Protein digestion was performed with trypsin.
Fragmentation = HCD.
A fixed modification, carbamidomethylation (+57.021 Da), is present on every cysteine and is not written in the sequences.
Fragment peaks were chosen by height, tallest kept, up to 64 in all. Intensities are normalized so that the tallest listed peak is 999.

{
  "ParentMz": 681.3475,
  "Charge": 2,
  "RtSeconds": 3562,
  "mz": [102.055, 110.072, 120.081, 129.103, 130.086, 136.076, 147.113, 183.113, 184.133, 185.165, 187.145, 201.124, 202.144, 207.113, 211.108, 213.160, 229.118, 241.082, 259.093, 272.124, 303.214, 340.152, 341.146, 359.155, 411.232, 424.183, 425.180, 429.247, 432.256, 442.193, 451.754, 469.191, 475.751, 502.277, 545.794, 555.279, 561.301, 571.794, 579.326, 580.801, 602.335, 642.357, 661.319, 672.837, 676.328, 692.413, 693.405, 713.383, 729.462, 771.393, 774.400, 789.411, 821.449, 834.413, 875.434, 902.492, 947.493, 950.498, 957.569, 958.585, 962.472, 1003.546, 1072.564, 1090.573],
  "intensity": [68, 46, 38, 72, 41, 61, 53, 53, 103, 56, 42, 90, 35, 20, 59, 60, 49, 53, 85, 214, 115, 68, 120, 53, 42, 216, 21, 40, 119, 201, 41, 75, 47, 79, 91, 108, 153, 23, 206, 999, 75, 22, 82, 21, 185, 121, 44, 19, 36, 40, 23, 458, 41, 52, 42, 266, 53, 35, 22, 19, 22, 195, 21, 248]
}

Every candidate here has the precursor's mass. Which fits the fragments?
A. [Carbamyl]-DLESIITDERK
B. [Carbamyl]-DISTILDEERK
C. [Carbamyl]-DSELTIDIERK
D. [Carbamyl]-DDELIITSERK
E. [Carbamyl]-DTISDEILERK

B; [Carbamyl]-DISTILDEERK.

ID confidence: 0.99
Fragment ions:
  147.113 y1
  303.214 y2
  432.256 y3
  561.301 y4
  676.328 y5
  789.411 y6
  902.492 y7
  451.754 y7²⁺
  1003.546 y8
  502.277 y8²⁺
  1090.573 y9
  545.794 y9²⁺
  602.335 y10²⁺
  272.124 b2
  359.155 b3
  129.103 y1-H2O
  130.086 y1-NH3
  771.393 y6-H2O
  1072.564 y9-H2O
  341.146 b3-H2O
  442.193 b4-H2O
  555.279 b5-H2O
  672.837 precursor-NH3²⁺
  183.113 int. IS-H2O
  201.124 int. IS
  229.118 int. LD
  241.082 int. EE-H2O
  259.093 int. EE
  102.055 immonium E